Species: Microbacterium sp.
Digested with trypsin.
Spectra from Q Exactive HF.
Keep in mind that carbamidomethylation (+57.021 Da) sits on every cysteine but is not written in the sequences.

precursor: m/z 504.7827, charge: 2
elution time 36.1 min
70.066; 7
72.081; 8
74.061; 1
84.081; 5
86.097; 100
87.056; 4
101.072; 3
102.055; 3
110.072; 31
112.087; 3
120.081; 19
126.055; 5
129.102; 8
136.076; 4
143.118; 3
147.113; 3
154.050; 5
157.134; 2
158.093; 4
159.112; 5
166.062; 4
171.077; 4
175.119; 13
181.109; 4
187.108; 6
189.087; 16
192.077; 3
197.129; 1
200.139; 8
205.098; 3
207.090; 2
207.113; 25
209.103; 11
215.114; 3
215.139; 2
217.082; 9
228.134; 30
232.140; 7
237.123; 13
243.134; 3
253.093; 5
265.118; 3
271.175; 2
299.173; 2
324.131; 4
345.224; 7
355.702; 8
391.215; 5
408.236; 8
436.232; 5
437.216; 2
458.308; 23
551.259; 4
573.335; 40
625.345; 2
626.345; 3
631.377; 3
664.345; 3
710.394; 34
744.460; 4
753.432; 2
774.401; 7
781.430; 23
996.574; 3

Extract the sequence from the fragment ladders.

Precursor at m/z 504.7827 and 2+, hence neutral mass 1007.551 Da.

y fragments, read from the C-terminus, starting with one water and one proton (19.018):
y1 175.119: +156.101 = R
y2 232.140: +57.021 = G
y3 345.224: +113.084 = L/I
y4 458.308: +113.084 = L/I
y5 573.335: +115.027 = D
y6 710.394: +137.059 = H
y7 781.430: +71.036 = A
Taking the last y ion from MH+ leaves 227.13 = a gap that may be A + R, or L/I + N, or Q + V (this step gives no order)

The b series is read from the N-terminus and starts from a proton (1.007):
b ion 228.134: +227.127 = a gap that may be A + R, or L/I + N, or Q + V (this step gives no order)
b ion 299.173: +71.039 = A
b ion 436.232: +137.059 = H
b ion 551.259: +115.027 = D
b ion 664.345: +113.086 = L/I
Between the last b ion and the whole peptide (MH+ - H2O): 326.20 = a gap (residues unknown)

Reading, N- to C-terminus: <gap 227.127>AHDLLGR (unresolved stretches are given as masses). L stands for leucine or isoleucine, which have the same mass.

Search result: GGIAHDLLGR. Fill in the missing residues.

The gap of 227.127 is GGI, calculated 227.127.
Total: 1007.551 Da calculated, 1007.551 Da from the precursor.

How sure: 99%
Fragment ions: y1 +R (175.119), y2 +G (232.140), y3 +L (345.224), y4 +L (458.308), y5 +D (573.335), y6 +H (710.394), y6²⁺ (355.702), y7 +A (781.430), y7²⁺ (391.215), b3 +GGI (228.134), b4 +A (299.173), b5 +H (436.232), b6 +D (551.259), b7 +L (664.345), y1-NH3 (158.093), y2-NH3 (215.114), a2 (87.056), a3 (200.139), a4 (271.175), a5 (408.236), int(AH-CO) (181.109), int(AH) (209.103), int(HD) (253.093), int(AHD) (324.131), int(IAHD) (437.216), L/I immonium (86.097), H immonium (110.072), R-NH3 immonium (112.087)